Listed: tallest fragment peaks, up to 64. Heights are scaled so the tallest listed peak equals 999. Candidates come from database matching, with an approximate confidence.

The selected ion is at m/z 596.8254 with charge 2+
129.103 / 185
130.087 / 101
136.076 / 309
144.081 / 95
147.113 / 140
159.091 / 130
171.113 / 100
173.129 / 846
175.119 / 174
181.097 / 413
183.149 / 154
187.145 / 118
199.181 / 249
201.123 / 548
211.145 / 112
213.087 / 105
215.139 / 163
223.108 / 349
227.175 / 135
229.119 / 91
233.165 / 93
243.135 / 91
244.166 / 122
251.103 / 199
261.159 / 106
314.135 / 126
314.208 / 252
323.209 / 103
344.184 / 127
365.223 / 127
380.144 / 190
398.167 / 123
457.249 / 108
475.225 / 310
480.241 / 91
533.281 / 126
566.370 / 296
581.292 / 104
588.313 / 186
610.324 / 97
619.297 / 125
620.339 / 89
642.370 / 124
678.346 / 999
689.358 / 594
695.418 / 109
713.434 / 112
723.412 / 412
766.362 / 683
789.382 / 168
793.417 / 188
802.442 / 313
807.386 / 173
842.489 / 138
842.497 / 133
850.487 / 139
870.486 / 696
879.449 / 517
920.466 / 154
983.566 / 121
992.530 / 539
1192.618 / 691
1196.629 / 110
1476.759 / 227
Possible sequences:
  SILLFDEVEK - 0.99
Elemental formula: C55H89N11O18 | Precursor error: -2.1 ppm | Cleavages seen: 5 of 9 | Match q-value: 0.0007 | Taxon: Sordaria macrospora | Measured neutral mass: 1191.636 Da
Annotation:
* 147.113 = y1
* 619.297 = y5
* 766.362 = y6
* 879.449 = y7
* 992.530 = y8
* 201.123 = b2
* 314.208 = b3
* 129.103 = y1-H2O
* 130.087 = y1-NH3
* 173.129 = a2
* 588.313 = precursor-NH3++

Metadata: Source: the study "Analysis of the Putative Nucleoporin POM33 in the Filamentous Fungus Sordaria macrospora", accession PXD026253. The sample under study is from Sordaria macrospora. Sample details: material: mycelium; medium: biomalt maize medium (BMM), liquid; time: 3 days growth; extract: anti-TagRFP-T pulldown, in-gel tryptic digest. The protein sample was treated with trypsin for digestion. Spectrometer: Q Exactive HF. Fragment m/z values are singly charged equivalents where a charge could be assigned, and as recorded otherwise.